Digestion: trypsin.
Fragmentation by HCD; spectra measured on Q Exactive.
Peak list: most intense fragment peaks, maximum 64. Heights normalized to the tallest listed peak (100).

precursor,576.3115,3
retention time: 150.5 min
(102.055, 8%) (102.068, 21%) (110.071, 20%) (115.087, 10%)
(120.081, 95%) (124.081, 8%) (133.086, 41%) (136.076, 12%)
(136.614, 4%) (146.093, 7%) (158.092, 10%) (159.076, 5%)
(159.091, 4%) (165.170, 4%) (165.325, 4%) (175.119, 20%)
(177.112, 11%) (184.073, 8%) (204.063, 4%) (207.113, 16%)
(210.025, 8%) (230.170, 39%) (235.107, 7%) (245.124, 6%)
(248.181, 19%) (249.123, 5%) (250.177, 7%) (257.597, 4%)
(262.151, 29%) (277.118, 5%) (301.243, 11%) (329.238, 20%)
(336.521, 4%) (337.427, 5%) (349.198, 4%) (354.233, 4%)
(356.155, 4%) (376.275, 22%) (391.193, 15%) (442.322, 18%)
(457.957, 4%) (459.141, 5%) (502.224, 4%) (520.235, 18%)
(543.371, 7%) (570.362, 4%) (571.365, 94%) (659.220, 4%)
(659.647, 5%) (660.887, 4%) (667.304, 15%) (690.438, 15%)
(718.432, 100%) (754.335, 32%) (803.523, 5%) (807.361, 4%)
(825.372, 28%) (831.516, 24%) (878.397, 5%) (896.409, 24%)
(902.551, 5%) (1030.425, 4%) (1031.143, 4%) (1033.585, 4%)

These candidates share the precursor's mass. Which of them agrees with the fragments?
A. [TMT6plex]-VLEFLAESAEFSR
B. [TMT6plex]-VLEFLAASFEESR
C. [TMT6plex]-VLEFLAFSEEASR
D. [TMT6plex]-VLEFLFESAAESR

It's B: [TMT6plex]-VLEFLAASFEESR.

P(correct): 99%
Peaks accounted for: 102.055 = imm. E, 120.081 = imm. F, 158.092 = y1-NH3, 159.076 = internal AS, 175.119 = y1, 207.113 = internal SF-CO, 230.170 = cleaved tag, 235.107 = internal SF, 245.124 = y2-NH3, 249.123 = internal EF-CO, 262.151 = y2, 277.118 = internal EF, 301.243 = a1, 329.238 = b1, 391.193 = y3, 442.322 = b2, 502.224 = y4-H2O, 520.235 = y4, 543.371 = a3, 571.365 = b3, 667.304 = y5, 690.438 = a4, 718.432 = b4, 754.335 = y6, 803.523 = a5, 807.361 = y7-H2O, 825.372 = y7, 831.516 = b5, 878.397 = y8-H2O, 896.409 = y8, 902.551 = b6